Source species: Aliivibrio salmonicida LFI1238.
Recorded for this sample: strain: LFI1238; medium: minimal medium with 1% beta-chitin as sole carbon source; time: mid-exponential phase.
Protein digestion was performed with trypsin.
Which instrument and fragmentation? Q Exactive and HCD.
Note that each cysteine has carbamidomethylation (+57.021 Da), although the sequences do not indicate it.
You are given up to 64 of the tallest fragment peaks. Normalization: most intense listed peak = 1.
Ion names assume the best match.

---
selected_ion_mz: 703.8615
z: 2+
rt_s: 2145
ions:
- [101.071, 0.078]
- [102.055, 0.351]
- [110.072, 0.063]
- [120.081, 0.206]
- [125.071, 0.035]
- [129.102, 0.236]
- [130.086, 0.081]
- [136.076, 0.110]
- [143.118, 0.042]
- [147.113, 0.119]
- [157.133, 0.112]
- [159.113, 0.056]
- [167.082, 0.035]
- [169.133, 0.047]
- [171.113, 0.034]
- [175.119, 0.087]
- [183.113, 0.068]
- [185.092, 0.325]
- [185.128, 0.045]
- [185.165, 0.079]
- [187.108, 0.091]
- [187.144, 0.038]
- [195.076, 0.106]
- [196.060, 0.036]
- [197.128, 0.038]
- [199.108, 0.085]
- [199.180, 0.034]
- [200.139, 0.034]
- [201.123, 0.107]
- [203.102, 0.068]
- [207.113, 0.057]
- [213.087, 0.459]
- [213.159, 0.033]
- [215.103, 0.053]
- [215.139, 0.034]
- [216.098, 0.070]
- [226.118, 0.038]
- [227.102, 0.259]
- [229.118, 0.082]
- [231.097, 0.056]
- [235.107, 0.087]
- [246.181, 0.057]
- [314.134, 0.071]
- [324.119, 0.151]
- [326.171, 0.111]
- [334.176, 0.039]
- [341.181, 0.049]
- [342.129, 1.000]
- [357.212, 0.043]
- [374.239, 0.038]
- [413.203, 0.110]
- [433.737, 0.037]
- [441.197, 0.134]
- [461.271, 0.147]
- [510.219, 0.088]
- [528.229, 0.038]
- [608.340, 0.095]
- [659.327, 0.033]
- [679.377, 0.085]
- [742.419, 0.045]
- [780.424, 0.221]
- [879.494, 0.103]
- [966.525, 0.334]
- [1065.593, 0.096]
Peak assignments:
147.113  y1 +K
246.181  y2 +V
374.239  y3 +Q
461.271  y4 +S
608.340  y5 +F
679.377  y6 +A
780.424  y7 +T
879.494  y8 +V
966.525  y9 +S
1065.593  y10 +V
213.087  b2 +DP
342.129  b3 +E
441.197  b4 +V
528.229  b5 +S
129.102  y1-H2O
130.086  y1-NH3
357.212  y3-NH3
195.076  b2-H2O
324.119  b3-H2O
510.219  b5-H2O
185.092  a2
314.134  a3
413.203  a4
159.113  int. VS-CO
183.113  int. VT-H2O
187.108  int. VS
199.108  int. PE-CO
201.123  int. VT
207.113  int. FS-CO
216.098  int. SQ
227.102  int. PE
229.118  int. EV
235.107  int. FS
326.171  int. PEV
101.071  immonium Q
102.055  immonium E
120.081  immonium F
Putative peptide: DPEVSVTAFSQVK (prob. 0.99)
Modifications: none
Chemical formula: C62H99N15O22
Calculated monoisotopic mass: 1405.7089 Da
Mass error: -0.3 ppm
Bonds covered: 11 of 12
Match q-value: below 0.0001
Taxon: Aliivibrio salmonicida
Observed mass: 1405.708 Da
Stretches of unproven order: D1-P2